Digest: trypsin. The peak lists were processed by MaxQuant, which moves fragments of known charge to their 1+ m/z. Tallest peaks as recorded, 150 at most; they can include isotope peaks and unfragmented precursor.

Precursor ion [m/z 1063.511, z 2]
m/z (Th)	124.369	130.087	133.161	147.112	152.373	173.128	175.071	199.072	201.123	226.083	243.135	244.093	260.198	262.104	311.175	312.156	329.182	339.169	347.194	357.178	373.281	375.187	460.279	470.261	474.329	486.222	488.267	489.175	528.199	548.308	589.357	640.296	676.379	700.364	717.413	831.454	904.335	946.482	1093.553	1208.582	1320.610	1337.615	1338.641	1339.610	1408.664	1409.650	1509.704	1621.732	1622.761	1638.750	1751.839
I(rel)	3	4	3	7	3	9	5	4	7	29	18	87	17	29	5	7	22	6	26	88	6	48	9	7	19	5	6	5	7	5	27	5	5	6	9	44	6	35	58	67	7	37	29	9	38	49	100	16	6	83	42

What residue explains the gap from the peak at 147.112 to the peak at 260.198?
The separation is 113.086, consistent with leucine or isoleucine (L/I) at residue mass 113.084.

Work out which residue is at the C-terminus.
Lysine, symbol K.

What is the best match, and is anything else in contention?
SSSIIETAEDFDNQDTLLK, 99%

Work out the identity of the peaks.
147.112,y1
260.198,y2
373.281,y3
474.329,y4
589.357,y5
717.413,y6
831.454,y7
946.482,y8
1093.553,y9
1208.582,y10
1337.615,y11
1408.664,y12
1509.704,y13
1638.750,y14
1751.839,y15
175.071,b2
262.104,b3
375.187,b4
488.267,b5
130.087,y1-17
1320.610,y11-17
1621.732,y14-17
244.093,b3-18
357.178,b4-18
470.261,b5-18
347.194,a4
460.279,a5
173.128,SI-28 internal
201.123,SI internal
243.135,IE internal

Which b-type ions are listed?
b2, b3, b4 and b5.

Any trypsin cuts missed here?
No missed sites.